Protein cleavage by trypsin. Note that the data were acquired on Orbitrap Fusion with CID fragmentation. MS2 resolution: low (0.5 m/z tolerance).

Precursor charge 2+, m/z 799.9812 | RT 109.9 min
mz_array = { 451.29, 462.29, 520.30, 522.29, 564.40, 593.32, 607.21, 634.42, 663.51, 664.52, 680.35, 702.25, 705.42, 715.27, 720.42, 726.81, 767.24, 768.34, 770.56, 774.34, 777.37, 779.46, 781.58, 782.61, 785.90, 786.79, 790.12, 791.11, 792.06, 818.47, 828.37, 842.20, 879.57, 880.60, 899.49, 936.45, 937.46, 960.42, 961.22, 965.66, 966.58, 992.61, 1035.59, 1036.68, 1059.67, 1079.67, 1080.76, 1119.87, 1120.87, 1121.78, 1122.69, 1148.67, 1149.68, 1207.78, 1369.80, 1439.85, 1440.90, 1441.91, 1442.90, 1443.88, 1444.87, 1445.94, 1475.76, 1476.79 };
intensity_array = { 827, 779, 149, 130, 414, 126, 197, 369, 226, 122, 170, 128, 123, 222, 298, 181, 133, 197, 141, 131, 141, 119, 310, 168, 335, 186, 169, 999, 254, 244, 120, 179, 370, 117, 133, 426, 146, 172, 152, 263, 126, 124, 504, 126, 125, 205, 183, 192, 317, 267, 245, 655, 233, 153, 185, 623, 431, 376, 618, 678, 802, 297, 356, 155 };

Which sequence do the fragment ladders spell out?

Precursor neutral mass is 1597.948 Da (m/z 799.9812, charge state 2+).

Reading from the C-terminal end, the y series starts at water plus a proton (19.018):
y1 451.29: +432.27 = K(+304.21)
y2 564.40: +113.11 = L/I
y3 663.51: +99.11 = V
y5 879.57: +216.06 = a gap that fits D + T, or E + S (order open)
y6 992.61: +113.04 = L/I
y7 1079.67: +87.06 = S
y8 1207.78: +128.11 = Q
What remains between the final y ion and the whole peptide (MH+)? 391.18 = S with the terminal +304.21

b series, N-terminal residue first, counted from a proton (1.007):
b2 520.30: +519.29 = a gap that fits N + T, or Q + S, after taking off the terminal +304.21 (order open)
b3 607.21: +86.91 = S
b4 720.42: +113.21 = L/I
b6 936.45: +216.03 = a gap that fits D + T, or E + S (order open)
b7 1035.59: +99.14 = V
b8 1148.67: +113.08 = L/I
From the last b ion up to MH+ less water: 432.27 = K(+304.21)

These steps get as far as [TMTpro]-SQSL[gap 216.03]VLK[TMTpro], leaving the gaps open. Mass does not tell L from I, so L stands for either.

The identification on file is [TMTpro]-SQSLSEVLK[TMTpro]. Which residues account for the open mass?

The gap of 216.03 is SE, calculated 216.075.
Whole peptide: calculated 1597.954 Da, measured 1597.948.

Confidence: almost certain, 99%
Explained peaks: 451.29 (y1), 520.30 (b2), 564.40 (y2), 607.21 (b3), 663.51 (y3), 664.52 (y3 isotope), 720.42 (b4), 779.46 (a5), 791.11 (precursor-H2O++), 879.57 (y5), 880.60 (y5 isotope), 936.45 (b6), 937.46 (b6 isotope), 992.61 (y6), 1035.59 (b7), 1036.68 (b7 isotope), 1079.67 (y7), 1148.67 (b8), 1149.68 (b8 isotope), 1207.78 (y8)